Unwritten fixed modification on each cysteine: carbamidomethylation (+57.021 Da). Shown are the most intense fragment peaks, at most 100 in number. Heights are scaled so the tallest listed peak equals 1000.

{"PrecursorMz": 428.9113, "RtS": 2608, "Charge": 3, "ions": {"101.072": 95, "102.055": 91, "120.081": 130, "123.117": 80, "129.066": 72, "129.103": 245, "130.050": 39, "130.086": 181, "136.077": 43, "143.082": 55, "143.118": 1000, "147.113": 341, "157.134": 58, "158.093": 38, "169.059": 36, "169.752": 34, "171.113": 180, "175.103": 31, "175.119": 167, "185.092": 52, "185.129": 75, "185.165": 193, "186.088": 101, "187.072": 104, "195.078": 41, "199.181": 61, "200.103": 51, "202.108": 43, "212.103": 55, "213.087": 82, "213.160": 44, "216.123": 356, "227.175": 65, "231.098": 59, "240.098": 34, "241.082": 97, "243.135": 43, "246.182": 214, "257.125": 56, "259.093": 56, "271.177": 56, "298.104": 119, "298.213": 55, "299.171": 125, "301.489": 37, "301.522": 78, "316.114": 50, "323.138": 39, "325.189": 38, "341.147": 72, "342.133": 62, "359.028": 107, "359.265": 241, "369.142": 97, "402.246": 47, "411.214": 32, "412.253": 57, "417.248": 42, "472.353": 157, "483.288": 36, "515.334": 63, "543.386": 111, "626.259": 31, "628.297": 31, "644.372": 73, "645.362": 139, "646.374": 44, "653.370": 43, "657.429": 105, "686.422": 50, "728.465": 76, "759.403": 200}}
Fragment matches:
* 147.11 = y1 +K
* 246.18 = y2 +V
* 359.27 = y3 +L
* 472.35 = y4 +L
* 543.39 = y5 +A
* 657.43 = y6 +N
* 728.47 = y7 +A
* 171.11 = b2 +GI
* 628.30 = b7
* 129.10 = y1-H2O
* 130.09 = y1-NH3
* 143.12 = a2
* 200.10 = int(GAA)
* 257.13 = int(AAN)
* 298.10 = int(EEG-H2O)
* 298.21 = int(ALL)
* 299.17 = int(NAL)
* 316.11 = int(EEG)
* 412.25 = int(NALL)
* 102.06 = E immonium
Rank 1: GIEEGAANALLVK
P(correct): 99%
Mods: none
Error: +2.8 ppm
Intensity explained: 48%
Precursor neutral mass: 1283.712 Da

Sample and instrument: The specimen is from Streptomyces peucetius subsp. caesius. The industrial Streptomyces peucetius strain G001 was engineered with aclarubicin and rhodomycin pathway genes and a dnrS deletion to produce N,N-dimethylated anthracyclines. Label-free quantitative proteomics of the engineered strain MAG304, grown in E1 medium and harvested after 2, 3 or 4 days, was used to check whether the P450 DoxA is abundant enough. Cleaved with trypsin. Recorded with HCD fragmentation (instrument: Q Exactive HF).